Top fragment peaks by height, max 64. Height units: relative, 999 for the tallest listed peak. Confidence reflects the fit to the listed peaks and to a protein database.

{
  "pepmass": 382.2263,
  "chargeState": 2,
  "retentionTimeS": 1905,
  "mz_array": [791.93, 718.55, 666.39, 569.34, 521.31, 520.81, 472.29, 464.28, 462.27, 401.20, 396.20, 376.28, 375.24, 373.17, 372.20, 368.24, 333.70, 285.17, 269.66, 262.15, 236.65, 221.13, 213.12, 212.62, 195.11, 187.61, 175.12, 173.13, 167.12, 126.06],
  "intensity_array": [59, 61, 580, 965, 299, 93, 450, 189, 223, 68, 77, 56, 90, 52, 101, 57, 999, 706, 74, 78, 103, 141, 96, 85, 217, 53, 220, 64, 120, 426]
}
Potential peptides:
1) PPPPTVR (99%)
Modified residues: none
Calculated monoisotopic mass: 762.4388 Da
Explained intensity: 65%
Backbone bonds with an ion: 5 of 6
From protein: KH domain-containing, RNA-binding, signal transduction-associated protein 1 (KHDRBS1, Q07666)
Observed mass: 762.438 Da
Residues the ladder does not order: T5-V6
Fragment assignments: [(167.12, "a2+"), (175.12, "y1+"), (195.11, "b2+"), (236.65, "y4++"), (285.17, "y5++"), (333.70, "y6++"), (375.24, "y3+"), (472.29, "y4+"), (569.34, "y5+"), (666.39, "y6+")]

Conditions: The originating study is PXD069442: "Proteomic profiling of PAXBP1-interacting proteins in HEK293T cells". Sample: Homo sapiens. The study maps the protein interaction network of the spliceosome assembly factor PAXBP1 in HEK293T cells to understand how it mediates spliceosome assembly and alternative splicing. Recorded for this sample: strain: HEK293T; material: cells; extract: in-gel tryptic digest of gel slices. Digestion protease: trypsin. How were the spectra acquired? On Orbitrap Fusion, using HCD.